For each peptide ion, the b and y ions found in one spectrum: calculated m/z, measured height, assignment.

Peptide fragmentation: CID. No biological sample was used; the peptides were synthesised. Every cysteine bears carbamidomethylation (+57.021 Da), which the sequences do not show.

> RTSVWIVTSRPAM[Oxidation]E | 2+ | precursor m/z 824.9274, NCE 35
> 807.367=100 "y7"
> 751.401=69 "b13(2+)"
> 593.838=48 "b10(2+)"
> 743.420=24 "b6"
> 842.488=18 "b7"
> 463.186=12 "y4"
> 706.319=10 "y6"
> 630.336=9 "b5"
> 642.365=8 "b11(2+)"
> 1030.568=8 "b9"
> 943.536=8 "b8"
> 1186.669=8 "b10"
> 746.877=8 "y13(2+)"
> 1019.519=7 "y9"
> 696.353=7 "y12(2+)"
> 603.303=6 "y10(2+)"
> 295.096=6 "y2"
> 906.435=6 "y8"
> 444.257=6 "b4"
> 619.287=5 "y5"
> 510.263=5 "y9(2+)"
> 1492.746=4 "y13"
> 1354.759=4 "b12"
> 1391.699=3 "y12"
> 345.188=3 "b3"
> 1205.598=2 "y10"
> 472.272=2 "b8(2+)"
> 366.133=2 "y3"
> 1304.667=2 "y11"
> 404.187=1 "y7(2+)"
> 1501.794=1 "b13"
> 258.156=1 "b2"
> 1283.722=1 "b11"

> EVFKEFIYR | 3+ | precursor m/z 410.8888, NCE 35
> 338.182=100 "y2"
> 451.266=74 "y3"
> 428.240=25 "y6(2+)"
> 501.774=21 "y7(2+)"
> 226.137=19 "y3(2+)"
> 299.671=10 "y4(2+)"
> 364.192=5 "y5(2+)"
> 598.335=4 "y4"
> 175.119=3 "y1"
> 169.595=3 "y2(2+)"
> 229.118=1 "b2"
> 551.308=1 "y8(2+)"
> 376.187=1 "b3"
> 727.377=1 "y5"
> 780.393=1 "b6"
> 633.324=1 "b5"
> 893.477=1 "b7"
> 855.472=1 "y6"

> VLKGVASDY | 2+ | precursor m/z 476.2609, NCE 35
> 739.362=100 "y7"
> 770.441=61 "b8"
> 497.345=42 "b5"
> 182.081=31 "y1"
> 455.177=31 "y4"
> 568.382=26 "b6"
> 213.160=25 "b2"
> 297.108=23 "y2"
> 655.414=20 "b7"
> 385.724=19 "b8(2+)"
> 384.140=14 "y3"
> 611.267=13 "y6"
> 852.446=9 "y8"
> 341.255=3 "b3"
> 426.727=2 "y8(2+)"
> 398.276=1 "b4"
> 554.246=1 "y5"
> 370.185=1 "y7(2+)"
> 328.211=1 "b7(2+)"
> 249.176=1 "b5(2+)"

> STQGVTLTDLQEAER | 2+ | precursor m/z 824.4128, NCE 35
> 1175.590=100 "y10"
> 961.458=77 "y8"
> 860.411=37 "y7"
> 1074.543=33 "y9"
> 730.373=27 "y13(2+)"
> 632.300=18 "y5"
> 504.241=17 "y4"
> 1331.680=15 "y12"
> 745.384=15 "y6"
> 473.235=14 "b5"
> 687.367=11 "b7"
> 788.415=10 "b8"
> 1144.584=9 "b11"
> 1016.526=8 "b10"
> 1274.659=8 "y11"
> 375.199=7 "y3"
> 903.442=6 "b9"
> 574.283=5 "b6"
> 1473.707=5 "b14"
> 1273.627=5 "b12"
> 1344.664=4 "b13"
> 374.167=4 "b4"
> 304.162=3 "y2"
> 780.897=2 "y14(2+)"
> 317.146=2 "b3"
> 588.299=1 "y10(2+)"
> 1459.739=1 "y13"
> 666.344=1 "y12(2+)"
> 481.233=1 "y8(2+)"
> 537.775=1 "y9(2+)"
> 637.833=1 "y11(2+)"

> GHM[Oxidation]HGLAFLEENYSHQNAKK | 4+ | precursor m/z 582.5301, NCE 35
> 674.318=100 "y11(2+)"
> 730.860=93 "y12(2+)"
> 839.913=76 "y14(2+)"
> 804.394=74 "y13(2+)"
> 490.742=57 "b9(2+)"
> 434.200=37 "b8(2+)"
> 360.666=36 "b7(2+)"
> 609.797=34 "y10(2+)"
> 325.147=25 "b6(2+)"
> 536.599=22 "y13(3+)"
> 555.263=19 "b10(2+)"
> 720.325=17 "b7"
> 545.275=16 "y9(2+)"
> 487.576=12 "y12(3+)"
> 867.393=10 "b8"
> 619.785=10 "b11(2+)"
> 649.287=9 "b6"
> 346.245=9 "y3"
> 479.182=8 "b4"
> 676.806=7 "b12(2+)"
> 488.254=7 "y8(2+)"
> 758.338=6 "b13(2+)"
> 268.605=6 "b5(2+)"
> 924.966=6 "y16(2+)"
> 896.455=5 "y15(2+)"
> 812.437=5 "y7"
> 725.405=5 "y6"
> 560.278=4 "y14(3+)"
> 406.722=4 "y7(2+)"
> 406.867=4 "y10(3+)"
> 460.288=4 "y4"
> 451.540=3 "b12(3+)"
> 342.123=3 "b3"
> 363.206=2 "y6(2+)"
> 195.088=2 "b2"
> 662.666=2 "y17(3+)"
> 727.669=2 "b19(3+)"
> 684.971=2 "b18(3+)"
> 980.477=2 "b9"
> 588.346=2 "y5"
> 240.095=2 "b4(2+)"
> 870.383=2 "b15(2+)"
> 801.854=2 "b14(2+)"
> 275.208=2 "y2"
> 505.894=1 "b13(3+)"
> 661.292=1 "b17(3+)"
> 623.278=1 "b16(3+)"
> 975.501=1 "y8"
> 242.473=1 "y6(3+)"
> 327.497=1 "b9(3+)"
> 534.905=1 "b14(3+)"
> 757.364=1 "y19(3+)"
> 1089.544=1 "y9"
> 370.511=1 "b10(3+)"
> 934.413=1 "b16(2+)"
> 413.526=1 "b11(3+)"
> 1109.520=1 "b10"
> 1091.000=1 "b19(2+)"
> 179.406=1 "b5(3+)"
> 271.484=1 "y7(3+)"
> 1218.586=1 "y10"
> 217.101=1 "b6(3+)"
> 1238.562=1 "b11"
> 1347.629=1 "y11"
> 173.626=1 "y3(2+)"
> 1460.713=1 "y12"
> 1515.669=1 "b13"

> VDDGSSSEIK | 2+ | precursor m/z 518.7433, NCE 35
> 822.384=100 "y8"
> 215.103=31 "b2"
> 937.411=29 "y9"
> 707.357=27 "y7"
> 474.183=25 "b5"
> 563.304=23 "y5"
> 650.336=17 "y6"
> 330.130=14 "b3"
> 890.374=11 "b9"
> 476.271=10 "y4"
> 260.197=9 "y2"
> 387.151=7 "b4"
> 777.290=6 "b8"
> 469.209=5 "y9(2+)"
> 389.239=5 "y3"
> 354.182=3 "y7(2+)"
> 648.247=3 "b7"
> 282.155=3 "y5(2+)"
> 561.215=2 "b6"
> 147.113=2 "y1"
> 325.671=1 "y6(2+)"

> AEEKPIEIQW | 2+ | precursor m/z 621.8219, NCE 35
> 1038.547=100 "b9"
> 910.488=71 "b8"
> 519.777=52 "b9(2+)"
> 797.404=43 "b7"
> 333.156=22 "y2"
> 205.097=22 "y1"
> 455.748=18 "b8(2+)"
> 446.240=18 "y3"
> 785.419=16 "y6"
> 668.361=16 "b6"
> 575.282=7 "y4"
> 1042.557=6 "y8"
> 458.225=6 "b4"
> 330.130=6 "b3"
> 913.514=6 "y7"
> 521.782=5 "y8(2+)"
> 201.087=4 "b2"
> 399.206=3 "b7(2+)"
> 586.303=2 "y9(2+)"
> 555.277=1 "b5"
> 688.366=1 "y5"
> 457.261=1 "y7(2+)"
> 1171.599=1 "y9"
> 278.142=1 "b5(2+)"

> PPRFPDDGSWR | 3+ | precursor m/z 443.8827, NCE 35
> 616.794=100 "y10(2+)"
> 413.198=17 "b7(2+)"
> 355.685=16 "b6(2+)"
> 505.252=13 "y4"
> 351.214=10 "b3"
> 620.279=9 "y5"
> 416.683=7 "y7(2+)"
> 568.268=3 "y9(2+)"
> 361.198=2 "y2"
> 175.119=2 "y1"
> 498.282=2 "b4"
> 298.171=1 "b5(2+)"
> 253.130=1 "y4(2+)"
> 578.265=1 "b10(2+)"
> 249.645=1 "b4(2+)"
> 490.217=1 "y8(2+)"
> 485.225=1 "b9(2+)"
> 735.306=1 "y6"
> 310.643=1 "y5(2+)"
> 710.362=1 "b6"
> 368.156=1 "y6(2+)"
> 448.230=1 "y3"
> 595.335=1 "b5"
> 832.358=1 "y7"
> 195.113=1 "b2"
> 176.111=1 "b3(2+)"
> 825.389=1 "b7"
> 979.427=1 "y8"
> 181.103=1 "y2(2+)"
> 882.410=1 "b8"
> 969.442=1 "b9"

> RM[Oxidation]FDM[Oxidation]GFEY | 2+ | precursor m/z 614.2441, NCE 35
> 523.707=100 "b8(2+)"
> 917.364=40 "b7"
> 1046.407=36 "b8"
> 515.214=18 "y4"
> 459.186=17 "b7(2+)"
> 311.124=10 "y2"
> 182.081=8 "y1"
> 770.296=7 "b6"
> 451.212=6 "b3"
> 566.239=6 "b4"
> 713.275=5 "b5"
> 662.249=4 "y5"
> 777.276=2 "y6"
> 458.192=2 "y3"
> 304.144=2 "b2"
> 924.344=1 "y7"
> 385.652=1 "b6(2+)"
> 357.141=1 "b5(2+)"

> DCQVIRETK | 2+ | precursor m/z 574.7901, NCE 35
> 517.277=100 "y8(2+)"
> 901.420=28 "b7"
> 248.160=14 "y2"
> 646.388=13 "y5"
> 1002.467=10 "b8"
> 533.304=10 "y4"
> 745.457=10 "y6"
> 873.515=9 "y7"
> 503.192=6 "b4"
> 404.123=4 "b3"
> 437.261=4 "y7(2+)"
> 772.377=3 "b6"
> 276.065=3 "b2"
> 451.213=2 "b7(2+)"
> 501.737=2 "b8(2+)"
> 616.276=1 "b5"
> 377.203=1 "y3"
> 373.232=1 "y6(2+)"
> 267.156=1 "y4(2+)"

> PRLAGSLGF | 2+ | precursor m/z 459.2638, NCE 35
> 695.420=100 "b7"
> 752.441=59 "b8"
> 223.108=57 "y2"
> 166.086=33 "y1"
> 582.336=22 "b6"
> 376.724=19 "b8(2+)"
> 438.282=12 "b4"
> 336.192=9 "y3"
> 495.304=7 "b5"
> 348.214=5 "b7(2+)"
> 254.161=5 "b2"
> 664.366=4 "y7"
> 480.245=3 "y5"
> 551.282=2 "y6"
> 423.224=2 "y4"
> 291.672=1 "b6(2+)"
> 820.468=1 "y8"
> 248.156=1 "b5(2+)"

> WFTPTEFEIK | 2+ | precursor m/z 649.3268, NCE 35
> 964.499=100 "y8"
> 863.451=78 "y7"
> 435.203=39 "b3"
> 334.155=28 "b2"
> 482.753=11 "y8(2+)"
> 260.197=7 "y2"
> 536.308=7 "y4"
> 1111.567=5 "y9"
> 665.350=3 "y5"
> 389.239=3 "y3"
> 1038.457=3 "b8"
> 1151.541=2 "b9"
> 762.346=2 "b6"
> 633.303=2 "b5"
> 766.398=2 "y6"
> 432.229=1 "y7(2+)"
> 909.414=1 "b7"
> 333.179=1 "y5(2+)"
> 532.255=1 "b4"
> 556.287=1 "y9(2+)"
> 383.703=1 "y6(2+)"

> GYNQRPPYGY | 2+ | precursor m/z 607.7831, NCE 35
> 596.271=100 "y5"
> 619.295=99 "b5"
> 497.741=76 "y8(2+)"
> 517.246=53 "b9(2+)"
> 752.373=44 "y6"
> 488.735=27 "b8(2+)"
> 976.464=22 "b8"
> 880.431=15 "y7"
> 239.103=11 "y2"
> 994.474=11 "y8"
> 463.194=10 "b4"
> 499.219=7 "y4"
> 1033.485=7 "b9"
> 335.135=5 "b3"
> 221.092=5 "b2"
> 579.272=5 "y9(2+)"
> 716.347=3 "b6"
> 182.081=3 "y1"
> 407.204=2 "b7(2+)"
> 813.400=2 "b7"
> 402.166=1 "y3"
> 440.719=1 "y7(2+)"
> 310.151=1 "b5(2+)"
> 358.677=1 "b6(2+)"

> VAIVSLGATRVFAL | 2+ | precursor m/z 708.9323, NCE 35
> 643.385=100 "b13(2+)"
> 1067.657=71 "b11"
> 607.866=69 "b12(2+)"
> 968.589=37 "b10"
> 534.332=28 "b11(2+)"
> 1214.726=25 "b12"
> 484.798=21 "b10(2+)"
> 834.483=20 "y8"
> 350.207=16 "y3"
> 449.276=11 "y4"
> 605.377=8 "y5"
> 583.381=6 "b6"
> 1034.599=5 "y10"
> 777.462=4 "y7"
> 812.488=3 "b9"
> 947.567=3 "y9"
> 203.139=2 "y2"
> 640.403=2 "b7"
> 470.297=2 "b5"
> 1133.668=2 "y11"
> 383.265=2 "b4"
> 567.338=1 "y11(2+)"
> 1285.763=1 "b13"
> 284.197=1 "b3"
> 623.880=1 "y12(2+)"
> 474.287=1 "y9(2+)"
> 1246.752=1 "y12"
> 389.235=1 "y7(2+)"
> 1317.789=1 "y13"